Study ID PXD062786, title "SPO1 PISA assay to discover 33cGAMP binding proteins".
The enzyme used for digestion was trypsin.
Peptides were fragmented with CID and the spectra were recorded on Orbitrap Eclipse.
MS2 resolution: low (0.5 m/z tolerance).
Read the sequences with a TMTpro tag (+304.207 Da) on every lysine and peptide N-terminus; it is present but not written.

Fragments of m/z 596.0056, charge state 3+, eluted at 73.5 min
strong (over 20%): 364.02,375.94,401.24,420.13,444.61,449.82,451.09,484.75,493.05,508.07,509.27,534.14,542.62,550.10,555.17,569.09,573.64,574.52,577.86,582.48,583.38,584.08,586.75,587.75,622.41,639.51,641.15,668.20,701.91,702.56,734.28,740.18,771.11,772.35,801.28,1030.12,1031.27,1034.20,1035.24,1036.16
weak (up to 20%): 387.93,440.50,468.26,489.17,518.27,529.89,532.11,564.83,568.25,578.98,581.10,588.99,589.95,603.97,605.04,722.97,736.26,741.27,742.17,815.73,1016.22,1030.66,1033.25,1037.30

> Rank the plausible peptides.
QGVLVSM[Oxidation]ENGK
How sure: 99%
Other contenders: n/a

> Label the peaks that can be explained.
801.28 b5 | 451.09 y1 | 668.20 b10(2+) | 622.41 y3 | 582.48 b8(2+) | 508.07 y2 | 493.05 y6(2+) | 401.24 b5(2+) | 449.82 y5(2+) | 542.62 y7(2+) | 444.61 b6(2+) | 518.27 b7(2+)

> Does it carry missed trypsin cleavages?
Missed cleavages: none.

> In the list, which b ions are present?
b5, b6, b7, b8 and b10.

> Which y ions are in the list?
y1, y2, y3, y5, y6 and y7.

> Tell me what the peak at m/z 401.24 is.
The signal at m/z 401.24 corresponds to b5(2+), namely the first 5 residues (QGVLV), charge 2+.